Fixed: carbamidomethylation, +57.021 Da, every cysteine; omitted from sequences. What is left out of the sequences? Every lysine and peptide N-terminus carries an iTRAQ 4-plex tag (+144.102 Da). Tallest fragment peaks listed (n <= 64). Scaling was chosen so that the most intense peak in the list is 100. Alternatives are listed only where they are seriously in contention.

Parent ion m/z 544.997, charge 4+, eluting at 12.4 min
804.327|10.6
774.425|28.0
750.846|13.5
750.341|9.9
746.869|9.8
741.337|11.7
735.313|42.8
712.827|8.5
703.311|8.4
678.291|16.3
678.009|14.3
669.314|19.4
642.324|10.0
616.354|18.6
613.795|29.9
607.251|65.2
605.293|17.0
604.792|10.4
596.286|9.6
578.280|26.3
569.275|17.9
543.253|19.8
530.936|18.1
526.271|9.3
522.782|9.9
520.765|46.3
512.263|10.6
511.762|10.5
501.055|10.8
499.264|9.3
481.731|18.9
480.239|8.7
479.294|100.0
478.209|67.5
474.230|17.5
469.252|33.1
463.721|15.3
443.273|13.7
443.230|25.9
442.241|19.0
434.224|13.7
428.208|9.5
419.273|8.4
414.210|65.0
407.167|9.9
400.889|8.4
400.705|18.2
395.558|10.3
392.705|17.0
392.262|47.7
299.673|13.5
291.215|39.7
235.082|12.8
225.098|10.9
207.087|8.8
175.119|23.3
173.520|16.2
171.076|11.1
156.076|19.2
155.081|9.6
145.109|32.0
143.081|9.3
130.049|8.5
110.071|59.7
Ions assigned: [(479.29, "y3"), (478.21, "b3"), (607.25, "b4"), (414.21, "b3-CH4SO"), (110.07, "Imm-H"), (392.26, "y2"), (520.77, "y8++"), (735.31, "b6"), (291.22, "y1"), (145.11, "whole tag"), (613.80, "y10++"), (774.43, "y6"), (578.28, "y9++"), (443.23, "y7-H2O++"), (543.25, "b4-CH4SO"), (669.31, "y11-H2O++"), (616.35, "y4"), (569.28, "y9-H2O++"), (678.29, "b5"), (750.85, "y13++ isotope"), (299.67, "y4-H2O++"), (741.34, "y13-H2O++"), (225.10, "int(HS)"), (804.33, "b7-H2O"), (512.26, "y8-H2O++ isotope"), (511.76, "y8-H2O++"), (604.79, "y10-H2O++"), (750.34, "y13++"), (207.09, "int(HS-H2O)"), (712.83, "y12-H2O++")]
Peptide call: M(+15.99)ADEAGSEADHEGTHSTK 99%
Modified residues: oxidation on M1
Molecular formula: C81[13C]6H137N25[15N]2O36S
Intensity explained: 66%
Bonds covered: 12 of 17
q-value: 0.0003
From protein: Fibrinogen alpha chain (FGA, P02671)
Protein positions: 603-620
Organism: Homo sapiens
Precursor neutral mass: 2175.959 Da

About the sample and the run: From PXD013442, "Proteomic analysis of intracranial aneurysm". Sample origin: Homo sapiens. Enzyme: trypsin. Setup: LTQ Orbitrap, HCD.